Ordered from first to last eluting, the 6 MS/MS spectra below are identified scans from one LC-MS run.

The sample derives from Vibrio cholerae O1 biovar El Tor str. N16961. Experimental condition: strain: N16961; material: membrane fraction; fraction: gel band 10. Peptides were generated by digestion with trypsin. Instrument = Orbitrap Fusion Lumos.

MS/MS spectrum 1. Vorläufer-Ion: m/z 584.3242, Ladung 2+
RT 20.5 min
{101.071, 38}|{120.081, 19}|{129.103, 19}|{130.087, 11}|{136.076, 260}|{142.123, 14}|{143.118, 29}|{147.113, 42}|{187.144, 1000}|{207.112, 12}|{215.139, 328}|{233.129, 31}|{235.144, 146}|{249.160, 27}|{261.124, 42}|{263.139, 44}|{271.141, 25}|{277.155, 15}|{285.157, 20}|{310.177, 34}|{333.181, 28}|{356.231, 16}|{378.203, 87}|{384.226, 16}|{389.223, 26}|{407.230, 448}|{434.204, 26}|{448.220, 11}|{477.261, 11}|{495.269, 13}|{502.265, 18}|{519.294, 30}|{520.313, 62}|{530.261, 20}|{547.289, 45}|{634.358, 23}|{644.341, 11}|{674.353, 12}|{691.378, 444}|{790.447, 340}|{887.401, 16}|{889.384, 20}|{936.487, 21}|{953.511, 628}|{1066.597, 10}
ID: TLYVGNLPYK [near certain]
Error: +0.2 ppm; Matched intensity: 92%; Backbone bonds with an ion: 9 of 9; Precursor neutral mass: 1166.634 Da; Order not shown by the fragments: none
Ion assignments:
{101.071, 38} (none)|{120.081, 19} (none)|{129.103, 19} (y1-18)|{130.087, 11} (y1-17)|{136.076, 260} (Imm-Y)|{142.123, 14} (none)|{143.118, 29} (none)|{147.113, 42} (y1)|{187.144, 1000} (a2)|{207.112, 12} (none)|{215.139, 328} (b2)|{233.129, 31} (PY-28 internal)|{235.144, 146} (YV-28 internal)|{249.160, 27} (LY-28 internal)|{261.124, 42} (PY internal)|{263.139, 44} (YV internal)|{271.141, 25} (VGN internal)|{277.155, 15} (LY internal)|{285.157, 20} (GNL internal)|{310.177, 34} (y2)|{333.181, 28} (none)|{356.231, 16} (none)|{378.203, 87} (b3)|{384.226, 16} (VGNL internal)|{389.223, 26} (none)|{407.230, 448} (y3)|{434.204, 26} (YVGN internal)|{448.220, 11} (none)|{477.261, 11} (y8^2+)|{495.269, 13} (none)|{502.265, 18} (none)|{519.294, 30} (none)|{520.313, 62} (y4)|{530.261, 20} (none)|{547.289, 45} (none)|{634.358, 23} (y5)|{644.341, 11} (none)|{674.353, 12} (y6-17)|{691.378, 444} (y6)|{790.447, 340} (y7)|{887.401, 16} (none)|{889.384, 20} (none)|{936.487, 21} (y8-17)|{953.511, 628} (y8)|{1066.597, 10} (y9)

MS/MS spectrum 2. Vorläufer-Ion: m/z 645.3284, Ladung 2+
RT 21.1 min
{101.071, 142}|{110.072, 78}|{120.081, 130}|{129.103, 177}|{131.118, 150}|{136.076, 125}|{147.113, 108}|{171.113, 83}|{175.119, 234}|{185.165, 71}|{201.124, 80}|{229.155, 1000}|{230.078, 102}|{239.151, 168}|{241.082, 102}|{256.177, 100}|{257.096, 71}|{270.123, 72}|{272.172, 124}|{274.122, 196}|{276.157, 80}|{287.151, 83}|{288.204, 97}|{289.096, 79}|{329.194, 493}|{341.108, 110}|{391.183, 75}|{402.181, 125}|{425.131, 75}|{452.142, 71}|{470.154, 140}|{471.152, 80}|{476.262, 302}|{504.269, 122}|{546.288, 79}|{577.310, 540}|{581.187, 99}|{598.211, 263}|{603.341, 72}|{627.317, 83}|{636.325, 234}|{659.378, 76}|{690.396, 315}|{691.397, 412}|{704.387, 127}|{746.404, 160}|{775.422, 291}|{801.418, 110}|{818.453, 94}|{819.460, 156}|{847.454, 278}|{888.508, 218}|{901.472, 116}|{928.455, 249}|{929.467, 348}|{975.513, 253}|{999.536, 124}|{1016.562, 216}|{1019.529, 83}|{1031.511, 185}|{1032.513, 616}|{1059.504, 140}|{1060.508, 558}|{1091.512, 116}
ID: QWQTSIEELR [very likely]
Error: +0.8 ppm; Matched intensity: 14%; Backbone bonds with an ion: 7 of 9; Precursor neutral mass: 1288.642 Da; Order not shown by the fragments: Q1-W2
Ion assignments:
{101.071, 142} (a1)|{110.072, 78} (none)|{120.081, 130} (none)|{129.103, 177} (none)|{131.118, 150} (none)|{136.076, 125} (none)|{147.113, 108} (none)|{171.113, 83} (none)|{175.119, 234} (y1)|{185.165, 71} (none)|{201.124, 80} (none)|{229.155, 1000} (none)|{230.078, 102} (none)|{239.151, 168} (none)|{241.082, 102} (none)|{256.177, 100} (none)|{257.096, 71} (none)|{270.123, 72} (none)|{272.172, 124} (none)|{274.122, 196} (none)|{276.157, 80} (none)|{287.151, 83} (a2)|{288.204, 97} (y2)|{289.096, 79} (none)|{329.194, 493} (none)|{341.108, 110} (none)|{391.183, 75} (none)|{402.181, 125} (none)|{425.131, 75} (none)|{452.142, 71} (none)|{470.154, 140} (none)|{471.152, 80} (none)|{476.262, 302} (none)|{504.269, 122} (none)|{546.288, 79} (y4)|{577.310, 540} (none)|{581.187, 99} (none)|{598.211, 263} (none)|{603.341, 72} (none)|{627.317, 83} (none)|{636.325, 234} (p-18^2+)|{659.378, 76} (y5)|{690.396, 315} (none)|{691.397, 412} (none)|{704.387, 127} (none)|{746.404, 160} (y6)|{775.422, 291} (none)|{801.418, 110} (none)|{818.453, 94} (none)|{819.460, 156} (none)|{847.454, 278} (y7)|{888.508, 218} (none)|{901.472, 116} (none)|{928.455, 249} (none)|{929.467, 348} (none)|{975.513, 253} (y8)|{999.536, 124} (none)|{1016.562, 216} (none)|{1019.529, 83} (none)|{1031.511, 185} (none)|{1032.513, 616} (none)|{1059.504, 140} (none)|{1060.508, 558} (none)|{1091.512, 116} (none)

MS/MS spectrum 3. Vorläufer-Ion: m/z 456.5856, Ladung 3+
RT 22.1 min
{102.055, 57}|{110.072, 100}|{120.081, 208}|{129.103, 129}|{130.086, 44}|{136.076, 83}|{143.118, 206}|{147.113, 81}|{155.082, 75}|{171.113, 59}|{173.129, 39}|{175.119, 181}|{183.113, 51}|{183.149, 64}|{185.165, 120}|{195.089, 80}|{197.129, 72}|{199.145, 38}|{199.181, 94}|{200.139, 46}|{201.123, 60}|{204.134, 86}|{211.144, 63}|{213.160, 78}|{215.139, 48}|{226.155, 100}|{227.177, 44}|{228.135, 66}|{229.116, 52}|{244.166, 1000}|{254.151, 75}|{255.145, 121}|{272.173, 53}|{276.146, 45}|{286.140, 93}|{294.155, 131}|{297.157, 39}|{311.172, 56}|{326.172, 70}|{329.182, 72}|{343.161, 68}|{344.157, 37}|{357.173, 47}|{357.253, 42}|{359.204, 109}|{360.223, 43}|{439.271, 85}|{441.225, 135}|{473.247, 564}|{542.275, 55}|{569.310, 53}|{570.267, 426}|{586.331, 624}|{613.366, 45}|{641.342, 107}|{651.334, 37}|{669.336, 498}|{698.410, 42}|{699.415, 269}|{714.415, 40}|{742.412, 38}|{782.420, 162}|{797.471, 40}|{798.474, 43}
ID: HGVFEVLLNSPR [near certain]
Error: -0.6 ppm; Matched intensity: 58%; Backbone bonds with an ion: 10 of 11; Precursor neutral mass: 1366.735 Da; Order not shown by the fragments: H1-G2
Ion assignments:
{102.055, 57} (Imm-E)|{110.072, 100} (Imm-H)|{120.081, 208} (Imm-F)|{129.103, 129} (none)|{130.086, 44} (none)|{136.076, 83} (none)|{143.118, 206} (none)|{147.113, 81} (none)|{155.082, 75} (none)|{171.113, 59} (none)|{173.129, 39} (none)|{175.119, 181} (y1)|{183.113, 51} (none)|{183.149, 64} (none)|{185.165, 120} (VL-28 internal)|{195.089, 80} (b2)|{197.129, 72} (none)|{199.145, 38} (none)|{199.181, 94} (LL-28 internal)|{200.139, 46} (LN-28 internal)|{201.123, 60} (EV-28 internal)|{204.134, 86} (none)|{211.144, 63} (none)|{213.160, 78} (VL internal)|{215.139, 48} (none)|{226.155, 100} (none)|{227.177, 44} (LL internal)|{228.135, 66} (LN internal)|{229.116, 52} (EV internal)|{244.166, 1000} (none)|{254.151, 75} (none)|{255.145, 121} (y2-17)|{272.173, 53} (y2)|{276.146, 45} (b3-18)|{286.140, 93} (none)|{294.155, 131} (b3)|{297.157, 39} (none)|{311.172, 56} (none)|{326.172, 70} (none)|{329.182, 72} (none)|{343.161, 68} (none)|{344.157, 37} (none)|{357.173, 47} (none)|{357.253, 42} (none)|{359.204, 109} (y3)|{360.223, 43} (none)|{439.271, 85} (none)|{441.225, 135} (b4)|{473.247, 564} (y4)|{542.275, 55} (a5)|{569.310, 53} (y5-17)|{570.267, 426} (b5)|{586.331, 624} (y5)|{613.366, 45} (none)|{641.342, 107} (a6)|{651.334, 37} (none)|{669.336, 498} (b6)|{698.410, 42} (none)|{699.415, 269} (y6)|{714.415, 40} (none)|{742.412, 38} (none)|{782.420, 162} (b7)|{797.471, 40} (none)|{798.474, 43} (none)

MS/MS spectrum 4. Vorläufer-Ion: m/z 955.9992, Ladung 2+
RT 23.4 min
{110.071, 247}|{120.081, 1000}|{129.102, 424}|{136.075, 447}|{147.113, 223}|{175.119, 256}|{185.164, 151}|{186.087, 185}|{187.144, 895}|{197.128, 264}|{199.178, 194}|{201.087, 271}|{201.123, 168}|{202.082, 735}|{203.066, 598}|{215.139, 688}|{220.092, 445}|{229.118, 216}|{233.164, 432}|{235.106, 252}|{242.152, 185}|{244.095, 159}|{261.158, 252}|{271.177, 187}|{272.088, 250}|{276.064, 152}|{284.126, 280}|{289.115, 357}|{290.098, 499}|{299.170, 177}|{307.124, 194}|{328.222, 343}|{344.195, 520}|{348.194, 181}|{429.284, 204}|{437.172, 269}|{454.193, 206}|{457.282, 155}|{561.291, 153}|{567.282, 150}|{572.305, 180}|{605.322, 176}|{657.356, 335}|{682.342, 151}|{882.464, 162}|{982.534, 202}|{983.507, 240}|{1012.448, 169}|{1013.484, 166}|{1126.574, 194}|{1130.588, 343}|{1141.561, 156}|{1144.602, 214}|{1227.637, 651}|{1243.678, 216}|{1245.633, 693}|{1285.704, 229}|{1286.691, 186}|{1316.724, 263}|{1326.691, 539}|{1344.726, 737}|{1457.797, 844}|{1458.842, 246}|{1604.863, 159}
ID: TILFTSLSHGSTVLFSNS [very likely]
Error: +2.8 ppm; Matched intensity: 63%; Backbone bonds with an ion: 8 of 17; Precursor neutral mass: 1909.984 Da; Order not shown by the fragments: T1-I2, F4-S11, N17-S18
Ion assignments:
{110.071, 247} (Imm-H)|{120.081, 1000} (Imm-F)|{129.102, 424} (none)|{136.075, 447} (none)|{147.113, 223} (none)|{175.119, 256} (none)|{185.164, 151} (none)|{186.087, 185} (none)|{187.144, 895} (a2)|{197.128, 264} (b2-18)|{199.178, 194} (none)|{201.087, 271} (none)|{201.123, 168} (SL internal)|{202.082, 735} (y2-18)|{203.066, 598} (y2-17)|{215.139, 688} (b2)|{220.092, 445} (y2)|{229.118, 216} (none)|{233.164, 432} (LF-28 internal)|{235.106, 252} (FS internal)|{242.152, 185} (none)|{244.095, 159} (none)|{261.158, 252} (LF internal)|{271.177, 187} (none)|{272.088, 250} (none)|{276.064, 152} (none)|{284.126, 280} (none)|{289.115, 357} (y3-18)|{290.098, 499} (y3-17)|{299.170, 177} (none)|{307.124, 194} (y3)|{328.222, 343} (b3)|{344.195, 520} (none)|{348.194, 181} (LFS internal)|{429.284, 204} (none)|{437.172, 269} (y4-17)|{454.193, 206} (y4)|{457.282, 155} (b4-18)|{561.291, 153} (none)|{567.282, 150} (y5)|{572.305, 180} (none)|{605.322, 176} (none)|{657.356, 335} (none)|{682.342, 151} (none)|{882.464, 162} (none)|{982.534, 202} (b9-18)|{983.507, 240} (none)|{1012.448, 169} (none)|{1013.484, 166} (none)|{1126.574, 194} (b11-18)|{1130.588, 343} (none)|{1141.561, 156} (none)|{1144.602, 214} (b11)|{1227.637, 651} (b12-18)|{1243.678, 216} (none)|{1245.633, 693} (b12)|{1285.704, 229} (none)|{1286.691, 186} (none)|{1316.724, 263} (a13)|{1326.691, 539} (b13-18)|{1344.726, 737} (b13)|{1457.797, 844} (b14)|{1458.842, 246} (none)|{1604.863, 159} (b15)

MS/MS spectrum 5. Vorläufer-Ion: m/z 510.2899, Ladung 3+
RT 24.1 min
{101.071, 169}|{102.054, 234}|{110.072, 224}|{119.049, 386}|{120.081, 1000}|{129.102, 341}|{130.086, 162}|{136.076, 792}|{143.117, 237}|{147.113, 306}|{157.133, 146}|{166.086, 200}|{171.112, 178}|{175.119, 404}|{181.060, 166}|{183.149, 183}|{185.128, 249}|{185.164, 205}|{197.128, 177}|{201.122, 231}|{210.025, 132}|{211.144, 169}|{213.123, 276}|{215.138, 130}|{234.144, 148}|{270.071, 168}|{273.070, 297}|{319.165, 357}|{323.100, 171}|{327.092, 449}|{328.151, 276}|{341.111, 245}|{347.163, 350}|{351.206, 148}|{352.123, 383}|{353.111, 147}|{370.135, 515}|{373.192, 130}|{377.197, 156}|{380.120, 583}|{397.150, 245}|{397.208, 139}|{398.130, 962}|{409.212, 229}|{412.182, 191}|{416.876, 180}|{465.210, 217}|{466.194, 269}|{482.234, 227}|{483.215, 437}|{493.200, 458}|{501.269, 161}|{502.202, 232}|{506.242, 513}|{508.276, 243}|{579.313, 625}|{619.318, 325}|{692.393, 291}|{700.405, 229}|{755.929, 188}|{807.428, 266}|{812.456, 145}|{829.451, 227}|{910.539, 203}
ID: IPFQTLPLIEAMR [near certain]
Error: -0.3 ppm; Matched intensity: 21%; Backbone bonds with an ion: 6 of 12; Precursor neutral mass: 1527.848 Da; Order not shown by the fragments: I1-P2, F3-L6, P7-L8, A11-M12
Ion assignments:
{101.071, 169} (Imm-Q)|{102.054, 234} (Imm-E)|{110.072, 224} (none)|{119.049, 386} (none)|{120.081, 1000} (Imm-F)|{129.102, 341} (none)|{130.086, 162} (none)|{136.076, 792} (none)|{143.117, 237} (none)|{147.113, 306} (none)|{157.133, 146} (none)|{166.086, 200} (none)|{171.112, 178} (none)|{175.119, 404} (y1)|{181.060, 166} (none)|{183.149, 183} (a2)|{185.128, 249} (none)|{185.164, 205} (none)|{197.128, 177} (none)|{201.122, 231} (none)|{210.025, 132} (none)|{211.144, 169} (b2)|{213.123, 276} (none)|{215.138, 130} (none)|{234.144, 148} (none)|{270.071, 168} (none)|{273.070, 297} (none)|{319.165, 357} (none)|{323.100, 171} (none)|{327.092, 449} (none)|{328.151, 276} (none)|{341.111, 245} (none)|{347.163, 350} (none)|{351.206, 148} (none)|{352.123, 383} (none)|{353.111, 147} (none)|{370.135, 515} (none)|{373.192, 130} (none)|{377.197, 156} (y3)|{380.120, 583} (none)|{397.150, 245} (none)|{397.208, 139} (none)|{398.130, 962} (none)|{409.212, 229} (none)|{412.182, 191} (none)|{416.876, 180} (none)|{465.210, 217} (none)|{466.194, 269} (none)|{482.234, 227} (none)|{483.215, 437} (none)|{493.200, 458} (none)|{501.269, 161} (none)|{502.202, 232} (none)|{506.242, 513} (y4)|{508.276, 243} (none)|{579.313, 625} (none)|{619.318, 325} (y5)|{692.393, 291} (none)|{700.405, 229} (b6)|{755.929, 188} (none)|{807.428, 266} (none)|{812.456, 145} (none)|{829.451, 227} (y7)|{910.539, 203} (b8)

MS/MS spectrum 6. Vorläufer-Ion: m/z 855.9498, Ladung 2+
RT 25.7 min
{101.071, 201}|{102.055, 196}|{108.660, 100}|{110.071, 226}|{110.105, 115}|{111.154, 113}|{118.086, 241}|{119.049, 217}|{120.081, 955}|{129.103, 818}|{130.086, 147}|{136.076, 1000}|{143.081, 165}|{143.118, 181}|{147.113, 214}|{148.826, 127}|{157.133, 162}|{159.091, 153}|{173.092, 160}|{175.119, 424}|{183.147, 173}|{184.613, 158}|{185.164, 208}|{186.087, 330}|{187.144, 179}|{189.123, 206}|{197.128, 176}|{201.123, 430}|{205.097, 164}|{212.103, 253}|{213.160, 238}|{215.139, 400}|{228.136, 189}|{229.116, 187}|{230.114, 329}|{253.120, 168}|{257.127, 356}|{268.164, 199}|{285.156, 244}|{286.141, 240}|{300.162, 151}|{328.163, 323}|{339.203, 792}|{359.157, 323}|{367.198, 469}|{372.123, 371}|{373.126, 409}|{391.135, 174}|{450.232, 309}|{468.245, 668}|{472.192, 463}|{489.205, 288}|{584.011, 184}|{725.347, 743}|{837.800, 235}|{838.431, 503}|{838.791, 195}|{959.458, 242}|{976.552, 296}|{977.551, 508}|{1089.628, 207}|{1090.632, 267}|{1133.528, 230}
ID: (pyro)-QAAITQELSEIVGGAAAV [very likely]
Error: +0.9 ppm; Matched intensity: 23%; Backbone bonds with an ion: 6 of 17; Precursor neutral mass: 1709.885 Da; Order not shown by the fragments: Q1-I4, Q6-E7, S9-A16
Ion assignments:
{101.071, 201} (Imm-Q)|{102.055, 196} (Imm-E)|{108.660, 100} (none)|{110.071, 226} (none)|{110.105, 115} (none)|{111.154, 113} (none)|{118.086, 241} (y1)|{119.049, 217} (none)|{120.081, 955} (none)|{129.103, 818} (none)|{130.086, 147} (none)|{136.076, 1000} (none)|{143.081, 165} (none)|{143.118, 181} (none)|{147.113, 214} (none)|{148.826, 127} (none)|{157.133, 162} (none)|{159.091, 153} (none)|{173.092, 160} (none)|{175.119, 424} (none)|{183.147, 173} (none)|{184.613, 158} (none)|{185.164, 208} (none)|{186.087, 330} (none)|{187.144, 179} (none)|{189.123, 206} (y2)|{197.128, 176} (none)|{201.123, 430} (none)|{205.097, 164} (none)|{212.103, 253} (none)|{213.160, 238} (none)|{215.139, 400} (none)|{228.136, 189} (none)|{229.116, 187} (none)|{230.114, 329} (none)|{253.120, 168} (none)|{257.127, 356} (none)|{268.164, 199} (none)|{285.156, 244} (none)|{286.141, 240} (none)|{300.162, 151} (none)|{328.163, 323} (none)|{339.203, 792} (a4)|{359.157, 323} (none)|{367.198, 469} (b4)|{372.123, 371} (none)|{373.126, 409} (none)|{391.135, 174} (none)|{450.232, 309} (b5-18)|{468.245, 668} (b5)|{472.192, 463} (none)|{489.205, 288} (none)|{584.011, 184} (none)|{725.347, 743} (b7)|{837.800, 235} (none)|{838.431, 503} (b8)|{838.791, 195} (none)|{959.458, 242} (none)|{976.552, 296} (none)|{977.551, 508} (none)|{1089.628, 207} (none)|{1090.632, 267} (none)|{1133.528, 230} (none)